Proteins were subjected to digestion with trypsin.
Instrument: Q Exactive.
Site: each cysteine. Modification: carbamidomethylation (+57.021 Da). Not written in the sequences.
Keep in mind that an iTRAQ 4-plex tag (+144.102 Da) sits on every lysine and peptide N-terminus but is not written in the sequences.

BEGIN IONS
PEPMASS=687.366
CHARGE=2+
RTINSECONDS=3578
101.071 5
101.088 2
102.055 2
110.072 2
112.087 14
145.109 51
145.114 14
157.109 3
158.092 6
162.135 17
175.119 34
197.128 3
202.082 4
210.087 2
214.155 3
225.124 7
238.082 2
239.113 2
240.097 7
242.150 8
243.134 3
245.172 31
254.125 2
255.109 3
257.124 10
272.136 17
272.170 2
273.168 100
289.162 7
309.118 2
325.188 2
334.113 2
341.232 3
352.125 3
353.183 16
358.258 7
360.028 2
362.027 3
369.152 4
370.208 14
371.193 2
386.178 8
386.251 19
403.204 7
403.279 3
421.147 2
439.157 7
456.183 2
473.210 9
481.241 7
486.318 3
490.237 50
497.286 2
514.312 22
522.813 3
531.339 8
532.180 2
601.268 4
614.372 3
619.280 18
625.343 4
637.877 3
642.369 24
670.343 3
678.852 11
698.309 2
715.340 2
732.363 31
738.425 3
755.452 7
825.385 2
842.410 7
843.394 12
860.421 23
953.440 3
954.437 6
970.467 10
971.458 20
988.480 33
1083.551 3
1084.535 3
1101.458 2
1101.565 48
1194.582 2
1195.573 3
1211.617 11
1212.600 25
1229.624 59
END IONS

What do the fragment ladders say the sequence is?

Converting the precursor at m/z 687.366 (2+) to neutral mass gives 1372.717 Da.

Beginning at water plus a proton (19.018), read the y ions from the C-terminus:
y1 175.119: +156.101 = R
y2 289.162: +114.043 = N
y3 403.204: +114.042 = N
y4 490.237: +87.033 = S
y5 619.280: +129.043 = E
y6 732.363: +113.083 = L/I
y7 860.421: +128.058 = Q
y8 988.480: +128.059 = Q
y9 1101.565: +113.085 = L/I
Remainder from the last y ion to MH+: 272.16 = Q with the terminal +144.10

From the N-terminus, the b series, with one proton (1.007) as its origin:
b1 273.168: +272.161 = Q with the terminal +144.10
b2 386.251: +113.083 = L/I
b3 514.312: +128.061 = Q
b4 642.369: +128.057 = Q
b5 755.452: +113.083 = L/I

QIQQLESNNR is the matched peptide, and its calculated mass is 1372.718 Da. Note that the steps do not separate L from I.

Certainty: 99%
Ion assignments: 273.168 is b1 | 145.109 is intact tag | 490.237 is y4 | 1101.565 is y9 | 175.119 is y1 | 988.480 is y8 | 245.172 is a1 | 732.363 is y6 | 642.369 is b4 | 860.421 is y7 | 514.312 is b3 | 971.458 is y8-NH3 | 386.251 is b2 | 619.280 is y5 | 272.136 is y2-NH3 | 353.183 is QLE-H2O internal | 112.087 is immonium R-NH3 | 370.208 is IQQ internal | 843.394 is y7-NH3 | 678.852 is precursor-NH3^2 | 257.124 is QQ internal | 970.467 is y8-H2O | 473.210 is y4-NH3 | 242.150 is IQ internal | 386.178 is y3-NH3 | 755.452 is b5 | 842.410 is y7-H2O | 358.258 is a2 | 289.162 is y2 | 225.124 is LE-H2O internal | 403.204 is y3 | 158.092 is y1-NH3 | 101.071 is immonium Q | 601.268 is y5-H2O | 202.082 is SN internal | 625.343 is b4-NH3 | 738.425 is b5-NH3 | 214.155 is IQ-CO internal | 1084.535 is y9-NH3 | 486.318 is a3 | 614.372 is a4 | 157.109 is y1-H2O | 243.134 is LE internal | 1083.551 is y9-H2O | 102.055 is immonium E | 371.193 is QLE internal | 497.286 is b3-NH3 | 715.340 is y6-NH3